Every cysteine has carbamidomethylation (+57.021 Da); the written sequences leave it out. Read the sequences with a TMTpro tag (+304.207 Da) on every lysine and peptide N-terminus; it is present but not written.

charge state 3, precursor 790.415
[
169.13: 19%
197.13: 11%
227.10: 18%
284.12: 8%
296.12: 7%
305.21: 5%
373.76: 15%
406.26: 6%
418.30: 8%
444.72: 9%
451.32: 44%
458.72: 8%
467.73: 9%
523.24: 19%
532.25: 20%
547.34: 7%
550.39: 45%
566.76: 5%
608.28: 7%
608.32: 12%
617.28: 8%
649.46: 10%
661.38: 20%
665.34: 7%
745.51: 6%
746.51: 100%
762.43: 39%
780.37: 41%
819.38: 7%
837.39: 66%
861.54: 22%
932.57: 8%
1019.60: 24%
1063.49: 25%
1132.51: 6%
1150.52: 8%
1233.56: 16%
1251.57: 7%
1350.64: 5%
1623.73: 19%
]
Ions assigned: 451.32 y1; 550.39 y2; 649.46 y3; 746.51 y4; 373.76 y4++; 861.54 y5; 932.57 y6; 1019.60 y7; 406.26 b1; 608.32 b3; 665.34 b4; 780.37 b5; 837.39 b6; 1063.49 b8; 1150.52 b9; 1251.57 b10; 1350.64 b11; 1623.73 b14; 819.38 b6-H2O; 1132.51 b9-H2O; 1233.56 b10-H2O; 169.13 internal-PV-CO; 197.13 internal-PV; 227.10 internal-PE; 284.12 internal-GPE; 305.21 tag ion
Match: TSN[Deamidated]GDGPESTVSADPVVK
P(correct): 98%
Modifications: deamidation on N3
Calculated monoisotopic mass: 2368.2255 Da
Bonds covered: 15 of 17

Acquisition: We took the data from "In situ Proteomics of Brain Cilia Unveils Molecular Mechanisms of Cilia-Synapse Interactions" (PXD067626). Sample from Mus musculus. Recorded for this sample: extract: streptavidin-enriched biotinylated proteins; fraction: fraction 2. Cleavage enzyme: trypsin. Fragmentation mode: HCD.